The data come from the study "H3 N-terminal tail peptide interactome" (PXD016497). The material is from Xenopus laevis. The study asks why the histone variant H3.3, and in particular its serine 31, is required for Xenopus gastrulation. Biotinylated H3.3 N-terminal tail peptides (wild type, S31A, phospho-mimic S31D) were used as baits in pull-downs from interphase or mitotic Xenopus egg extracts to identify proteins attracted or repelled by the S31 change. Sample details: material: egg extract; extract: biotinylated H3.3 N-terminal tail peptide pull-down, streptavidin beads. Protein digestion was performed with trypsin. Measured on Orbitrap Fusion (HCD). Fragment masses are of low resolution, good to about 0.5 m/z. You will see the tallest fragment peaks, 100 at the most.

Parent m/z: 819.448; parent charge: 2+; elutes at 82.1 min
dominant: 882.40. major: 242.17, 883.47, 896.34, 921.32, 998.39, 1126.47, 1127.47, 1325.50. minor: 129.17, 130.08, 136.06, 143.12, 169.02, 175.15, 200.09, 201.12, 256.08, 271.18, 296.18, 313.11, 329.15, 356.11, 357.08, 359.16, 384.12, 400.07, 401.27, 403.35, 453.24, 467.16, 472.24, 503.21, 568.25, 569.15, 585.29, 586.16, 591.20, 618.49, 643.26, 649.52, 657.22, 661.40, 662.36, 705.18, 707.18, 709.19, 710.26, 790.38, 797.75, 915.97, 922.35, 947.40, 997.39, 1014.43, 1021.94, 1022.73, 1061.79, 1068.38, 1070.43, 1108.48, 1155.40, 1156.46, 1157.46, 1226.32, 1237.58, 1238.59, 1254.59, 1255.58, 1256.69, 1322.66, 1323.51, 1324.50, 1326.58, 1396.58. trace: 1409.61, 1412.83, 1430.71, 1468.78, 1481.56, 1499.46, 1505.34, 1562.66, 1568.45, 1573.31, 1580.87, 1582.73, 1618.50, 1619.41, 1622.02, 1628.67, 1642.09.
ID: GIAAAQEDPEALALLR 0.99
Calculated mass: 1636.8784 Da
Matched intensity: 45%
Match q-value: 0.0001
From protein: DCC-interacting protein 13-beta (appl2.L, Q642Q2)
Position in protein: 613-628
Taxon: Xenopus laevis
Residues whose order the peaks leave open: I2-A3, P9-A11
Fragment annotation:
ion	m/z
y8	882.40
y10	1126.47
b3	242.17
y8 M+1	883.47
y12	1325.50
y10 M+1	1127.47
b4	313.11
y11	1254.59
a2	143.12
y9	997.39
y1	175.15
y12 M+1	1326.58
a5	356.11
y10-H2O	1108.48
y11 M+1	1255.58
b5	384.12
y2-NH3	271.18
b13	1237.58
b13 M+1	1238.59
y4	472.24
y3	401.27
y5	585.29
y5-NH3	568.25
y13	1396.58
y15-H2O	1562.66
y15	1580.87